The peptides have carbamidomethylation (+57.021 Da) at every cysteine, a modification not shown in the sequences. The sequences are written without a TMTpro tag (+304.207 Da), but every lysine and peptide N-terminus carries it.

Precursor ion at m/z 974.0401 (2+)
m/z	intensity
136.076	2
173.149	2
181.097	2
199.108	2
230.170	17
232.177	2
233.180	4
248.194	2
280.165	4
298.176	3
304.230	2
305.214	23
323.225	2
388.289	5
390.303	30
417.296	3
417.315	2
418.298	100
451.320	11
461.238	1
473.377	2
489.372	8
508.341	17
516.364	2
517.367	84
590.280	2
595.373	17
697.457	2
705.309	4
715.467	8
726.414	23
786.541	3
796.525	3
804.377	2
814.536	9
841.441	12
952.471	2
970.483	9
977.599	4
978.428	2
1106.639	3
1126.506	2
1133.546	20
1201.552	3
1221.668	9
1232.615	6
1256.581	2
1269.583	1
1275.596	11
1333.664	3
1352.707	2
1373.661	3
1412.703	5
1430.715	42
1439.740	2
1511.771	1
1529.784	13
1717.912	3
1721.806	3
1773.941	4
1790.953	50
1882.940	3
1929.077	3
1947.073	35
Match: IVPTVYEDMSGK
How sure: 99%
Modified residues: only the fixed ones
Formula: C75[13C]14H145N15[15N]4O26S
Theoretical neutral mass: 1946.0680 Da
Matched intensity: 79%
Cleavages seen: 11 of 11
Species: Python bivittatus
Neutral mass: 1946.066 Da
Explained peaks:
mz,ion
451.320,y1
508.341,y2
595.373,y3
726.414,y4
841.441,y5
970.483,y6
1133.546,y7
1232.615,y8
1333.664,y9
1430.715,y10
1529.784,y11
418.298,b1
517.367,b2
715.467,b4
814.536,b5
977.599,b6
1106.639,b7
1221.668,b8
1352.707,b9
1439.740,b10
952.471,y6-H2O
1412.703,y10-H2O
1511.771,y11-H2O
697.457,b4-H2O
796.525,b5-H2O
390.303,a1
489.372,a2
786.541,a5
1947.073,p
181.097,int. PT-H2O
199.108,int. PT
280.165,int. VPT-H2O
298.176,int. VPT
461.238,int. PTVY
590.280,int. PTVYE
705.309,int. PTVYED
136.076,imm Y
305.214,tag ion

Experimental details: Taxon: Python bivittatus. Conditions of this sample: material: heart ventricle tissue; mixed: pooled feeding timepoints (TMT multiplex). Digestion enzyme: trypsin. Acquired on Q Exactive HF-X. Where isotope peaks gave a fragment's charge, it was converted to its singly charged m/z.